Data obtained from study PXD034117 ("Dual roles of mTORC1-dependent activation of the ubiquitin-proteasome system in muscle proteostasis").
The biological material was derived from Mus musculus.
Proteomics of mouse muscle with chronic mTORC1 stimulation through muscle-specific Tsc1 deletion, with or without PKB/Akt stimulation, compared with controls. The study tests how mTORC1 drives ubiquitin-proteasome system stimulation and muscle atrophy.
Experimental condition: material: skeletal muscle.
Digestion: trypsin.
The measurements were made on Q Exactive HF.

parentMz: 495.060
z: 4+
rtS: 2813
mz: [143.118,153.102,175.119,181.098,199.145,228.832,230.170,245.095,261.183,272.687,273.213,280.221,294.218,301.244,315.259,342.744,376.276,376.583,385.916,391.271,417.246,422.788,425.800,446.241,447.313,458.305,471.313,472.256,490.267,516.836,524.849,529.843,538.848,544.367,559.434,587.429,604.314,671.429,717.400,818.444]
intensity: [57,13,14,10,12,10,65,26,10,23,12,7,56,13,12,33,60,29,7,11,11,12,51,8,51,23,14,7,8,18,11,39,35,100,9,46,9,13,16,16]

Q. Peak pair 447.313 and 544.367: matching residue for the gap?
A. The gap is 97.054, which matches proline (P), residue mass 97.053.

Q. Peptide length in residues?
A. Residue count: 12.

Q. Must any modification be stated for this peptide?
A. Yes, it bears a TMT 6/10/11-plex tag on the N-terminus, a TMT 6/10/11-plex tag on K1, oxidation on M8 and a TMT 6/10/11-plex tag on K12.

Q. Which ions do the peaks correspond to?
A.
376.276 → y1 +K[TMT6plex]
447.313 → y2 +A
544.367 → y3 +P
272.687 → y3^2+
587.429 → b1 +[TMT6plex]-K[TMT6plex]
294.218 → b1^2+
342.744 → b2^2+ +P
391.271 → b3^2+ +P
538.848 → b6^2+ +PPT
529.843 → b6-H2O^2+
559.434 → a1
245.095 → PM[Oxidation] internal
490.267 → PPPPT internal
230.170 → tag ion

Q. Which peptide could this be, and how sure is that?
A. {"[TMT6plex]-K[TMT6plex]PPPPTPM[Oxidation]IPAK[TMT6plex]": "99%"}